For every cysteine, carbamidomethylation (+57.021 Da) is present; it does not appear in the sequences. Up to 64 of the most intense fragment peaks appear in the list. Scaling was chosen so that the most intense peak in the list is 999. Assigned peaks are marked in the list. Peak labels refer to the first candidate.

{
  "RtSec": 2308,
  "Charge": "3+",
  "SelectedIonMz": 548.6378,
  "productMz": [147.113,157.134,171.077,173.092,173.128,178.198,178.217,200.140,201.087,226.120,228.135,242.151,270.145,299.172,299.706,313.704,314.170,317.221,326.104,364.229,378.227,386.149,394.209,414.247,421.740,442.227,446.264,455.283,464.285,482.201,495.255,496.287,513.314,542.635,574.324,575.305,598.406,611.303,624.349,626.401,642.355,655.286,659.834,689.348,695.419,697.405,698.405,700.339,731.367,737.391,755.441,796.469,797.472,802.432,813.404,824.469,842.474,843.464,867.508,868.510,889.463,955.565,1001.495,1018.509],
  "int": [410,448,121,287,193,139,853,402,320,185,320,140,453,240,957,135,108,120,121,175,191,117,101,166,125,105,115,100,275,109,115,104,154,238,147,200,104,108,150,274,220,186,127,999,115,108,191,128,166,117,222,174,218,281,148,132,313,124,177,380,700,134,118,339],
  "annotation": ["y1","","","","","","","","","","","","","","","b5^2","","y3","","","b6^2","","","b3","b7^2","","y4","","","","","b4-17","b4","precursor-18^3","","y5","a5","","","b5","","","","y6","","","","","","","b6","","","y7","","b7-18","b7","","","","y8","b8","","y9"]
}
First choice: RKEVLESLNEEAVK
Match probability: 99%
Also possible: none
Chemical formula: C70H122N20O25 | Calculated mass: 1642.8890 Da | Precursor mass error: +1.6 ppm | Order not fixed by the main ion series: R1-E3, A12-V13

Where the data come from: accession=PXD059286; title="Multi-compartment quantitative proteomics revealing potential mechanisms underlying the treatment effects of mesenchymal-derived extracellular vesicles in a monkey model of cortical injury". Sample from Macaca mulatta. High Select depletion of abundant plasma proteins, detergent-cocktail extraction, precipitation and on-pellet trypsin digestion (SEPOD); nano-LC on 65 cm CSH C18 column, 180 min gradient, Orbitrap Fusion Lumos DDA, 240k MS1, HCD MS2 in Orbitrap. The sample: material: depleted plasma; health: cortical injury of primary motor cortex; time: 14 days after injury (before second infusion). Digestion was done with trypsin. How were the spectra acquired? On Orbitrap Fusion Lumos, using HCD.